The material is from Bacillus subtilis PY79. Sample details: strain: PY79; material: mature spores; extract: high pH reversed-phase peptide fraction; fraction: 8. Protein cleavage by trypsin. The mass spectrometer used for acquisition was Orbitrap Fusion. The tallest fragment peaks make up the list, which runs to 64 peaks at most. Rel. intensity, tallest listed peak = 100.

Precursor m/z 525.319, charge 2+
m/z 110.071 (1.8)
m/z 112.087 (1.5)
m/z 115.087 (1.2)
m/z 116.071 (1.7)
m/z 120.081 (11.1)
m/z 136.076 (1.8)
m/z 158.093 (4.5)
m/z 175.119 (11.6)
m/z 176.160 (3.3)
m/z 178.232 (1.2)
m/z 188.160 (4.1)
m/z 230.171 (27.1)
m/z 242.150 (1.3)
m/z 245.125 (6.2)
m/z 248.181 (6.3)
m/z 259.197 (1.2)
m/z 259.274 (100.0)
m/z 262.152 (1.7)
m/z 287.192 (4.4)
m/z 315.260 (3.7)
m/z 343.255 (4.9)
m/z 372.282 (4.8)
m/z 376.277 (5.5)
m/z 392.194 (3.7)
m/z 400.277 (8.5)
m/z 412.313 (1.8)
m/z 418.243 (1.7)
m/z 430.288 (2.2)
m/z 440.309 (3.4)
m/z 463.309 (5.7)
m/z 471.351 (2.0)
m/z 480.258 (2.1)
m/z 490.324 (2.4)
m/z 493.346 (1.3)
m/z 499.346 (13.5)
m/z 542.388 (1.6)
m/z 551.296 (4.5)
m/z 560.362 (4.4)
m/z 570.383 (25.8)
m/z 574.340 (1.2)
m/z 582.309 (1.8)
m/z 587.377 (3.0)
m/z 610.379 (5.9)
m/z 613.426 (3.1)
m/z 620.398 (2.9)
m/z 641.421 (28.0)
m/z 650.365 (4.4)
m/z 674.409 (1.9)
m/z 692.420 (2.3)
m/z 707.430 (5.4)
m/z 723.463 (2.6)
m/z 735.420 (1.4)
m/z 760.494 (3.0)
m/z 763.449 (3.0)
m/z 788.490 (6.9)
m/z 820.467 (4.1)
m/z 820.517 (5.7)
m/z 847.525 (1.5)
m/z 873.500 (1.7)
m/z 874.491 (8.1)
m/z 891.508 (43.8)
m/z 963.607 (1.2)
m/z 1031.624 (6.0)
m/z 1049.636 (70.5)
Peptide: (tmt)-LGLQFSR (probable)
Calculated mass: 1048.6232 Da
Explained intensity: 40%
Protein: Uncharacterized protein (SC09_Contig25orf00590, A0A0D1KP77)
Location: 2-8
Organism: Bacillus subtilis
Neutral mass: 1048.623 Da
Order not fixed by the main ion series: L3-Q4
Fragment ions: 112.087: Imm-R-NH3 | 120.081: Imm-F | 158.093: y1-NH3 | 175.119: y1 | 230.171: tag ion | 245.125: y2-NH3 | 262.152: y2 | 315.260: a1 | 343.255: b1 | 372.282: a2 | 392.194: y3-NH3 | 400.277: b2 | 613.426: a4 | 641.421: b4 | 650.365: y5 | 760.494: a5 | 788.490: b5 | 1049.636: parent